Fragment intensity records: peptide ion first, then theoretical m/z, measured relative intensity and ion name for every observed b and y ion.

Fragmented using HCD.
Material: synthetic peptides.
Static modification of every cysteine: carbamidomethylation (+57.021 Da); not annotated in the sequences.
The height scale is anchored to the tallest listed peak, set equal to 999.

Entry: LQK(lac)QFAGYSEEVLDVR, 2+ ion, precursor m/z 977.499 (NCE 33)
```
175.119	197 = y1
242.150	175 = b2
274.187	999 = y2
389.214	104 = y3
442.266	272 = b3
502.298	69 = y4
570.325	32 = b4
601.367	85 = y5
717.393	30 = b5
730.409	80 = y6
788.430	12 = b6
859.452	56 = y7
946.484	288 = y8
1008.515	15 = b8
1109.547	125 = y9
1166.569	472 = y10
1237.606	439 = y11
1384.674	398 = y12
1512.733	146 = y13
1712.849	90 = y14
```

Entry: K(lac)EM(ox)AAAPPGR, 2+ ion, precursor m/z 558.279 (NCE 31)
```
175.119	288 = y1
232.140	44 = y2
329.193	250 = y3
330.166	436 = b2
426.246	999 = y4
458.221	49 = y9++
477.201	188 = b3
497.283	458 = y5
548.238	131 = b4
568.320	222 = y6
619.276	136 = b5
639.357	366 = y7
786.393	370 = y8
915.435	20 = y9
```

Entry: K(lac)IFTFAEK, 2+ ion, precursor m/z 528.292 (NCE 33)
```
147.113	118 = y1
276.155	113 = y2
314.207	155 = b2
347.193	180 = y3
355.200	55 = b5++
461.276	43 = b3
494.261	179 = y4
562.324	11 = b4
595.309	176 = y5
742.377	999 = y6
780.429	6 = b6
855.461	233 = y7
```

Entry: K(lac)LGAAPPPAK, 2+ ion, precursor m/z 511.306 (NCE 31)
```
147.113	287 = y1
218.150	104 = y2
305.682	68 = b6++
314.207	361 = b2
315.203	131 = y3
354.208	7 = b7++
371.229	248 = b3
412.255	317 = y4
438.253	17 = b9++
442.266	114 = b4
509.308	999 = y5
513.303	70 = b5
580.345	181 = y6
610.356	44 = b6
708.404	752 = y8
804.461	28 = b8
821.488	113 = y9
875.499	13 = b9
```

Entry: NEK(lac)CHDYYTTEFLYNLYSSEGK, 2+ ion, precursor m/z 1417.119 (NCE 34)
```
147.113	226 = y1
204.134	821 = y2
333.177	386 = y3
420.209	705 = y4
444.209	744 = b3
507.241	999 = y5
670.304	863 = y6
783.388	376 = y7
1060.495	213 = y9
```

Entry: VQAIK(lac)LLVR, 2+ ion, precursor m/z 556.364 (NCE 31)
```
175.119	338 = y1
228.134	559 = b2
274.187	140 = y2
299.171	292 = b3
350.739	23 = y5++
387.271	108 = y3
407.281	22 = y6++
442.800	6 = y7++
500.355	152 = y4
506.829	7 = y8++
612.372	17 = b5
700.472	283 = y5
725.456	3 = b6
813.556	268 = y6
884.593	999 = y7
1012.651	67 = y8
```

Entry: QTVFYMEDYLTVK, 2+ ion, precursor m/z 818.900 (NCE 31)
```
147.113	762 = y1
230.114	910 = b2
246.181	300 = y2
329.182	401 = b3
347.229	550 = y3
460.313	482 = y4
476.250	127 = b4
499.747	27 = y8++
581.278	43 = y9++
623.376	471 = y5
704.347	9 = y11++
738.403	244 = y6
770.354	2 = b6
867.446	526 = y7
998.486	999 = y8
1161.550	935 = y9
1177.487	6 = b9
1308.618	489 = y10
1407.687	183 = y11
1490.687	5 = b12
1508.734	82 = y12
```

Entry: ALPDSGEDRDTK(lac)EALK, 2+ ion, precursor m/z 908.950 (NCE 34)
```
147.113	433 = y1
185.128	148 = b2
260.197	247 = y2
331.234	423 = y3
460.277	73 = y4
710.849	502 = y12++
743.836	83 = b13++
816.889	999 = y14++
873.431	95 = y15++
1032.568	92 = y8
1056.459	100 = b10
1147.595	81 = y9
1333.659	92 = y11
1486.666	224 = b13
1557.703	204 = b14
1632.771	218 = y14
1670.787	85 = b15
```